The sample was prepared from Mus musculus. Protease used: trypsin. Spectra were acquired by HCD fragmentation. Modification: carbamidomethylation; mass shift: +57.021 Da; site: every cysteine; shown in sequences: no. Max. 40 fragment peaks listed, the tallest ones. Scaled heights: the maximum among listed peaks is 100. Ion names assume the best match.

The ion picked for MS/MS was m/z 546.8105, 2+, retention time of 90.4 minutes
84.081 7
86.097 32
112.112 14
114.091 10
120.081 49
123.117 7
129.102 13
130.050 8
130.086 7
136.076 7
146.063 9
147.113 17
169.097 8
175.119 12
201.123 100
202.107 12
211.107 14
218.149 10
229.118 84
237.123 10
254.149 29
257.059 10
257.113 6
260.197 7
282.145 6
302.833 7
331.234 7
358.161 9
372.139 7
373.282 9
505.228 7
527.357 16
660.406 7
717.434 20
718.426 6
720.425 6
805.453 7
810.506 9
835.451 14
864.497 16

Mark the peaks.
147.113 is y1 +K | 260.197 is y2 +L | 373.282 is y3 +L | 660.406 is y6 +GMV | 717.434 is y7 +G | 864.497 is y8 +F | 229.118 is b2 +DI | 129.102 is y1-H2O | 130.086 is y1-NH3 | 211.107 is b2-H2O | 201.123 is a2 | 84.081 is imm. K-NH3 | 86.097 is imm. L/I | 120.081 is imm. F

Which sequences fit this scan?
DIFGGMVLLK
Conf.: 0.99